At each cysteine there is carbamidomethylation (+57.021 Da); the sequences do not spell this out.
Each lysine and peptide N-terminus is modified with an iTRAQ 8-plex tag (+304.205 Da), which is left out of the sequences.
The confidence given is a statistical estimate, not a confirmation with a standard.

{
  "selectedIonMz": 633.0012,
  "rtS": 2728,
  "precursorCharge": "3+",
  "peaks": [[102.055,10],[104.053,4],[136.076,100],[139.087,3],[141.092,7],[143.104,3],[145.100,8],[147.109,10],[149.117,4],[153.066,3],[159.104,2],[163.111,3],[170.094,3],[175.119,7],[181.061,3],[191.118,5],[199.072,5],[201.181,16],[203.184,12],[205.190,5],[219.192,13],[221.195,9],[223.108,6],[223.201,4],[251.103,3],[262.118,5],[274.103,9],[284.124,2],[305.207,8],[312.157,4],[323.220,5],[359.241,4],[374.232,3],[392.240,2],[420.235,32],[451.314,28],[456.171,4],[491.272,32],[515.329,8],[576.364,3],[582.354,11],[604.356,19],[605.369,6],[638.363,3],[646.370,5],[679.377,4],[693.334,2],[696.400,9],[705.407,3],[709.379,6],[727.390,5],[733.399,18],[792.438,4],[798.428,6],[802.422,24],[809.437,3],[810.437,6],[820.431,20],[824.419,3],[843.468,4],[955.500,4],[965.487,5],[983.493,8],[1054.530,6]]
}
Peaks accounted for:
136.076  Imm-Y
420.235  b1
491.272  b2
451.314  y1
802.422  b5-H2O
820.431  b5
604.356  b3
733.399  b4
582.354  y2
102.055  Imm-E
696.400  y3
983.493  b6
1054.530  b7
223.108  internal SY-CO
262.118  internal FN
965.487  b6-H2O
104.053  Imm-M
679.377  y3-NH3
843.468  y4
955.500  a6
792.438  a5
251.103  internal SY
705.407  a4
576.364  a3
392.240  a1
Potential peptides:
#1 N[Deamidated]ALESYAFNMK (very strong, 99%)
Mods: deamidation on N1; Molecular formula: C71[13C]14H133N19[15N]2O25S; Precursor error: -5.0 ppm; Share of listed intensity explained: 62%; Bond coverage: 10 of 10; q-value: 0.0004; Order not fixed by the main ion series: none

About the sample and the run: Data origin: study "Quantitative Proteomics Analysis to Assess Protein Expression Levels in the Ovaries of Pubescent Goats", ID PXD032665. The biological source of the sample is Capra hircus. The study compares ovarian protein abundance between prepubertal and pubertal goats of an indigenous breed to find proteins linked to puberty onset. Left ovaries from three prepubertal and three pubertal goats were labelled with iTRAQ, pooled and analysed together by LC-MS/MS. Recorded for this sample: strain: Anhui white goat; material: ovary; itraq mix: prepubertal and pubertal ovaries. Proteins were digested with trypsin. The mass spectrometer used for acquisition was Q Exactive HF.